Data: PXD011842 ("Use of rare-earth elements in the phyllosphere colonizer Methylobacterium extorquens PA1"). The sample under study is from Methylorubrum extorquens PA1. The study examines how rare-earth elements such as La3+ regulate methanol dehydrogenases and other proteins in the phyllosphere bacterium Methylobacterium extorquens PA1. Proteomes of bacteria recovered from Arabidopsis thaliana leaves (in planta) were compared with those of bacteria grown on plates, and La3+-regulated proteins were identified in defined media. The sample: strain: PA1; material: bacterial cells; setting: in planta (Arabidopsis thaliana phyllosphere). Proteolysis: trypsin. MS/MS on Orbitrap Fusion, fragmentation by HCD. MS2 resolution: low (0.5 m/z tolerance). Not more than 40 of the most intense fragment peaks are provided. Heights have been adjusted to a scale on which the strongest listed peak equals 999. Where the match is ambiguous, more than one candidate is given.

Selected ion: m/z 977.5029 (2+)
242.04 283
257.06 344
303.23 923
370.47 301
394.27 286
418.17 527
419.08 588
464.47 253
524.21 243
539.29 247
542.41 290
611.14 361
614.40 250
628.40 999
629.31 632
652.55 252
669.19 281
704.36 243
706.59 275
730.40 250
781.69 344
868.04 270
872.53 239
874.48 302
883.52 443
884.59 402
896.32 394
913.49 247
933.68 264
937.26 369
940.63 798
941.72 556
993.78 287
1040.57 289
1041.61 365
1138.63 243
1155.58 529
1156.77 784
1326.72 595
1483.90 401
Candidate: LQQTASGINTGPGTPLDGAR
Certainty: 99%
Not ruled out: none found
Mods: none
Chemical formula: C81H136N26O30
Theoretical neutral mass: 1952.9916 Da
Precursor mass error: -0.2 ppm
Explained intensity: 50%
Bond coverage: 11 of 19
Measured neutral mass: 1952.991 Da
Order not shown by the fragments: L1-Q2, S6-I8, P12-T14, P15-L16, G18-R20
Peak labels: 628.40 -> y6, 303.23 -> y3, 940.63 -> y10, 1326.72 -> b14, 941.72 -> y10 13C, 1155.58 -> y12, 418.17 -> y4, 883.52 -> y9, 1483.90 -> y16, 1041.61 -> y11, 370.47 -> b3, 542.41 -> b5, 242.04 -> b2, 669.19 -> b7-NH3, 913.49 -> b9, 524.21 -> b5-H2O, 1138.63 -> y12-NH3